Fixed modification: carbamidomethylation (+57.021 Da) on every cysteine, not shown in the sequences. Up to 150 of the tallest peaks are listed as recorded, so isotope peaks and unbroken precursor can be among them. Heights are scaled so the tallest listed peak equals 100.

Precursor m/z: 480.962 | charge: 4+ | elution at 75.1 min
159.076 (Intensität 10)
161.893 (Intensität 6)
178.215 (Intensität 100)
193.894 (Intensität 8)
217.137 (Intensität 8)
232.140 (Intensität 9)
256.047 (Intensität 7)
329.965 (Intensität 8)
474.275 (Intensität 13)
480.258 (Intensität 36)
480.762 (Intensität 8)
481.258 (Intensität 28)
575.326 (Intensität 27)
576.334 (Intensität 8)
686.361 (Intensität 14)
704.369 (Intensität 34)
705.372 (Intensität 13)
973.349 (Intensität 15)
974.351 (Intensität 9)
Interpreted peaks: 232.140 [y2 +GR]; 474.275 [y3 +K[GG]]; 575.326 [y4 +T]; 704.369 [y5 +E]; 973.349 [b8]; 686.361 [y5-H2O]; 159.076 [a2]; 576.334 [y4+i]; 705.372 [y5+i]; 974.351 [b8+i]
Match: DAMHEMEEMIETK[GG]GR
Conf.: 90%
Other contenders: none
Mods: a diglycine remnant of ubiquitin on K13
Molecular formula: C76H125N23O29S3
Explained intensity: 42%
Bonds covered: 5 of 14
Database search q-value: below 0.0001
Protein: Nucleolar protein 14 (NOP14, P78316)
Protein positions: 523-537

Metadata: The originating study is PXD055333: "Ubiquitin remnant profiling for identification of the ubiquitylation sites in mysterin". Source organism: Homo sapiens. Sample conditions: strain: HEK293T; material: cells; genotype: mysterin RING finger mutant (H4014N) overexpression; extract: K-ε-GG ubiquitin remnant peptide enrichment. Protein cleavage by trypsin. For these measurements the instrument was Orbitrap Fusion Lumos and fragmentation was done by HCD.